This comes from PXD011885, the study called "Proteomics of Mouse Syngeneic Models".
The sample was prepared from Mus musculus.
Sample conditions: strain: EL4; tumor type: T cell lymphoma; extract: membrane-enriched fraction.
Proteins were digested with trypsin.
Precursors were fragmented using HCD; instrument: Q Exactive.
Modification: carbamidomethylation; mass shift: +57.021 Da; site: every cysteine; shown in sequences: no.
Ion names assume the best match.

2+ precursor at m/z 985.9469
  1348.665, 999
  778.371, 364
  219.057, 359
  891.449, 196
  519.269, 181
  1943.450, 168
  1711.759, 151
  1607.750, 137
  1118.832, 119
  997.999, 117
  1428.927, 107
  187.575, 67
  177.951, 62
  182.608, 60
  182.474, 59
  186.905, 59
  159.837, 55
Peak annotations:
ion	m/z
y4	519.269
y6	778.371
y7	891.449
y11	1348.665
y14	1607.750
Best hit: FSESGDPSCLIMQSWAR
Reliability: high, 90%
Not ruled out: nothing close
Modifications: only the fixed ones; Molecular formula: C84H127N23O28S2; Explained intensity: 58%; From protein: Spliceosome associated factor 3, U4/U6 recycling protein (Sart3, Q9JLI8); Protein positions: 465-481; Taxon: Mus musculus